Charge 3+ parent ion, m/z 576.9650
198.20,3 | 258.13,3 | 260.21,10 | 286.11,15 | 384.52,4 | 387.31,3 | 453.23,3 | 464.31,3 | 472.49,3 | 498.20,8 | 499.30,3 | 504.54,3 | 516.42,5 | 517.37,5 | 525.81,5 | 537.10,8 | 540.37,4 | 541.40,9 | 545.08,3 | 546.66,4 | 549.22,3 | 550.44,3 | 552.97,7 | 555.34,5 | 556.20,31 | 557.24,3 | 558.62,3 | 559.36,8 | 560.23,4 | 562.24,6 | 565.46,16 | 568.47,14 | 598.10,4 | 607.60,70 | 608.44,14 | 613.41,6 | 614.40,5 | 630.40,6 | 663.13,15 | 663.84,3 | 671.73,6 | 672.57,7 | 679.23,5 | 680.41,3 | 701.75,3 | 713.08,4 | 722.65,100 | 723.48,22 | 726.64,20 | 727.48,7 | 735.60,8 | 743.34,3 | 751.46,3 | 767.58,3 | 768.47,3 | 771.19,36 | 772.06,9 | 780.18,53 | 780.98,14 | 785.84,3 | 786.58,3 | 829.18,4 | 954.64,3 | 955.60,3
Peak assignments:
m/z 260.21: y2+
m/z 517.37: y5+
m/z 630.40: y6+
m/z 767.58: y7+
m/z 607.60: y11++
m/z 722.65: y13++
m/z 780.18: y14++
m/z 286.11: b2+
m/z 387.31: b3+
m/z 663.13: y12-H2O++
m/z 498.20: b4-H2O+
m/z 541.40: b9-H2O++
m/z 726.64: b13-H2O++
m/z 258.13: a2+
Candidate: (cam)-IDTEPYSVHLAGELK (prob. 85%)
Mods: carbamidomethylation on the N-terminus
Chemical formula: C77H121N19O26
Theoretical neutral mass: 1727.8730 Da
Precursor error: +0.1 ppm
Matched intensity: 49%
Backbone bonds with an ion: 8 of 14
Observed mass: 1727.873 Da
Residues whose order the peaks leave open: P5-V8, A11-E13, L14-K15

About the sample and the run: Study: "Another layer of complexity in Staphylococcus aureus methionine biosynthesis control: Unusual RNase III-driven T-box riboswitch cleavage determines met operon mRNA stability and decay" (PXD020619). The sample was sourced from Staphylococcus aureus subsp. aureus str. Newman. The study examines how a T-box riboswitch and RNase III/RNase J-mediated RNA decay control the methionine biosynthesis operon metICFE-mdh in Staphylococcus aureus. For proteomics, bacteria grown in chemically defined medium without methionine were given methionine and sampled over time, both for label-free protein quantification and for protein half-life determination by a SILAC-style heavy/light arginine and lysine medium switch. Experimental condition: strain: Newman; material: cells; medium: chemically defined medium without methionine; treatment: methionine addition after methionine deprivation; dose: 10 mM methionine; time: 60 min after methionine addition; method: Orbitrap Elite, label-free. Protein cleavage by trypsin. The peptide ions were fragmented by CID. Fragment m/z values are accurate only to about 0.5.